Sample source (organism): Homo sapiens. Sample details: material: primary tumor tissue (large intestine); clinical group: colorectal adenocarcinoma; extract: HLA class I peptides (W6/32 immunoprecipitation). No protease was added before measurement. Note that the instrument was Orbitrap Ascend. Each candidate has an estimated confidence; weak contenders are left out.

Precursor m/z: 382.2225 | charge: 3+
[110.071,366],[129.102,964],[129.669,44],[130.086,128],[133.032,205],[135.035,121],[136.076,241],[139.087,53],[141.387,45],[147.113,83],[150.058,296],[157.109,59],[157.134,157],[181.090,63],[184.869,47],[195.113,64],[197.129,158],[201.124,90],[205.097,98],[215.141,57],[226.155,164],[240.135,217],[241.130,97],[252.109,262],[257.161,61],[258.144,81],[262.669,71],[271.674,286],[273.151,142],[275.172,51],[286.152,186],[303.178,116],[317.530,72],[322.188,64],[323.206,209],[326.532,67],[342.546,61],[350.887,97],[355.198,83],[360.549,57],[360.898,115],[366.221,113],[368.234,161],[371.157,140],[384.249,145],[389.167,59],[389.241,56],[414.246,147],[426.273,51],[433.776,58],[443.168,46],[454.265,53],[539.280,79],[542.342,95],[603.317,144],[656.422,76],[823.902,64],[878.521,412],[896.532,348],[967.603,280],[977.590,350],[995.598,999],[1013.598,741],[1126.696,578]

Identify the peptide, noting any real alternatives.
REKKPKEVM
Probability: 99%
Other possibilities: n/a

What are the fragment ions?
* 995.598 = b8
* 878.521 = b7-H2O
* 977.590 = b8-H2O
* 896.532 = b7
* 150.058 = y1
* 271.674 = b4^2
* 967.603 = a8
* 286.152 = b2
* 414.246 = b3
* 384.249 = b6^2
* 603.317 = y5
* 542.342 = b4
* 355.198 = internal PKE
* 262.669 = b4-H2O^2
* 454.265 = internal PKEV

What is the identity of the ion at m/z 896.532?
What appears at m/z 896.532 is b7, namely the first 7 residues (REKKPKE), charge 1+.

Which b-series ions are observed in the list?
b2, b3, b4, b6, b7 and b8.

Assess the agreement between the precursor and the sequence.
Calculated m/z: 382.2217; error: +2.0 ppm.

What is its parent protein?
Rho guanine nucleotide exchange factor 5 (ARHGEF5, Q12774), residues 1071 to 1079.